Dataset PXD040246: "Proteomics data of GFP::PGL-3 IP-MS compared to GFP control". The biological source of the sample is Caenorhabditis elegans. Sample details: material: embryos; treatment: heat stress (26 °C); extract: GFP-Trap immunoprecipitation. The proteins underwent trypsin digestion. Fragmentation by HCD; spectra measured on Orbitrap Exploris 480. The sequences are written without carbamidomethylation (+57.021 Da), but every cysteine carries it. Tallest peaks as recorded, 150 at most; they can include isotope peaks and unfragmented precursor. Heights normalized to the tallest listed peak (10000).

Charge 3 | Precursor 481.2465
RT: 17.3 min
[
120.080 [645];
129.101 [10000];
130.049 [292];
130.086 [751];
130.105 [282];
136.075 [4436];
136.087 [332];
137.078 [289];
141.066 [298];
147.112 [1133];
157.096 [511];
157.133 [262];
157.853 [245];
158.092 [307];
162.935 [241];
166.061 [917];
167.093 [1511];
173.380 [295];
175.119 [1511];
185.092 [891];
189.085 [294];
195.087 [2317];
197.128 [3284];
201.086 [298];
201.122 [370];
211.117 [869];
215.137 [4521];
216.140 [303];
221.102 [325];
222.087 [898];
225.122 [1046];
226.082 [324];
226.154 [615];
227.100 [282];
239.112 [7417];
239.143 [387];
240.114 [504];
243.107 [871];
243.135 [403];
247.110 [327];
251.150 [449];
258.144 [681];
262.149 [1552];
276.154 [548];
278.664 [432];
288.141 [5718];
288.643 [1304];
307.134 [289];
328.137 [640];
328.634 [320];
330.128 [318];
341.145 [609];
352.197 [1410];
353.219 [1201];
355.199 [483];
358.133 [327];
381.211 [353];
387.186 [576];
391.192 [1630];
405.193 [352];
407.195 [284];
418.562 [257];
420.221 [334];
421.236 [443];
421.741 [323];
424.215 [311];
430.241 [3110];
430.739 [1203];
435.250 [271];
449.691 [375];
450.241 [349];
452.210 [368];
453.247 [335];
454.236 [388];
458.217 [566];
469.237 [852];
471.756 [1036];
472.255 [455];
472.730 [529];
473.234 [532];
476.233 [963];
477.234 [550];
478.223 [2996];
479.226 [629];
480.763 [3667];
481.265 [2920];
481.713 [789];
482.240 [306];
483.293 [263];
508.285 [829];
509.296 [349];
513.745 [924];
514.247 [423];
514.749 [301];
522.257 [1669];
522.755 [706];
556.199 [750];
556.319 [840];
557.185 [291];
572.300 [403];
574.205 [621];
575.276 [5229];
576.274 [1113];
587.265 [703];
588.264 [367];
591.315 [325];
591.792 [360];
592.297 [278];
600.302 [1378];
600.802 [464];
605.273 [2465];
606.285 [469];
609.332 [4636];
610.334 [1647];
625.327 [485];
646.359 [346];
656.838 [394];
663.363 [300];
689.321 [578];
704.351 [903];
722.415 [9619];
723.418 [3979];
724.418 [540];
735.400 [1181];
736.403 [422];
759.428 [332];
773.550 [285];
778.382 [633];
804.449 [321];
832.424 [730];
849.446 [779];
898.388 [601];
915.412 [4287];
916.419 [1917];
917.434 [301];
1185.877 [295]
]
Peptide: ELGVKPENPSESR (99%)
Formula: C60H100N18O23
Protein match: Protein kinase domain-containing protein (CELE_T12G3.2, D3YT30)
Taxon: Caenorhabditis elegans
Observed mass: 1440.718 Da
Residues whose order the peaks leave open: G3-V4, P6-E7
Annotated peaks:
m/z 288.141: y5²⁺
m/z 575.276: y5
m/z 215.137: a2
m/z 915.412: y8
m/z 478.223: y4
m/z 916.419: y8 13C
m/z 522.257: y9²⁺
m/z 391.192: y3
m/z 262.149: y2
m/z 175.119: y1
m/z 600.302: y11²⁺
m/z 288.643: y5²⁺ 13C
m/z 735.400: b7-H2O
m/z 576.274: y5 13C
m/z 225.122: b2-H2O
m/z 513.745: y9-NH3²⁺
m/z 469.237: internal KPEN
m/z 849.446: b8-H2O
m/z 522.755: y9²⁺ 13C
m/z 479.226: y4 13C
m/z 341.145: internal PEN
m/z 898.388: y8-NH3
m/z 689.321: y6
m/z 600.802: y11²⁺ 13C
m/z 514.247: y9-NH3²⁺ 13C
m/z 736.403: b7-H2O 13C
m/z 243.135: b2
m/z 656.838: y12²⁺
m/z 591.792: y11-NH3²⁺
m/z 381.211: b4-H2O
m/z 158.092: y1-NH3
m/z 216.140: a2 13C
m/z 514.749: y9-NH3²⁺ 13C2
m/z 592.297: y11-NH3²⁺ 13C